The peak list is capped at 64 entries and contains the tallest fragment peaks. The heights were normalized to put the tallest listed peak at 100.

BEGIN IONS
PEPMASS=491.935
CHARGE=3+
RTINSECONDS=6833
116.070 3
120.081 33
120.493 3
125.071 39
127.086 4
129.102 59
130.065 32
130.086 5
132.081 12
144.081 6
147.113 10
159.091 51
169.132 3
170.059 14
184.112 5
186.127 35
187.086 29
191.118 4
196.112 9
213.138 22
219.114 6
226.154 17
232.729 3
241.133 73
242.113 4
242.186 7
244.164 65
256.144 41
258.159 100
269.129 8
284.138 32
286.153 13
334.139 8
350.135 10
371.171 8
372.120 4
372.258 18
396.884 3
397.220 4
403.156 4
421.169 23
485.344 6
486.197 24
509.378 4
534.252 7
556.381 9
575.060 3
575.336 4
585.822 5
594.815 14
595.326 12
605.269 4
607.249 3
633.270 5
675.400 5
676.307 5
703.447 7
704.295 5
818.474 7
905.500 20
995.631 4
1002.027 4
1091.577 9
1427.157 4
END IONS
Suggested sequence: WVPWSDFAIKPK (0.99)
Modifications: none; Molecular formula: C74H104N16O16; Monoisotopic mass: 1472.7816 Da; Explained intensity: 53%; Precursor neutral mass: 1472.783 Da
Assigned peaks: immonium F at 120.081, y1-H2O+ at 129.102, y1-NH3+ at 130.086, y1+ at 147.113, immonium W at 159.091, y2-H2O+ at 226.154, y2+ at 244.164, a2+ at 258.159, b2+ at 286.153, internal DFA at 334.139, internal SDF at 350.135, internal PWS at 371.171, y3+ at 372.258, y10+++ at 396.884, y10+++ M+1 at 397.220, internal SDFA at 421.169, y4+ at 485.344, internal PWSD at 486.197, y5+ at 556.381, y10-H2O++ at 585.822, y10++ at 594.815, y6+ at 703.447, y7+ at 818.474, y8+ at 905.500, y9+ at 1091.577

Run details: The digesting enzyme was trypsin. For these measurements the instrument was Q Exactive and fragmentation was done by HCD.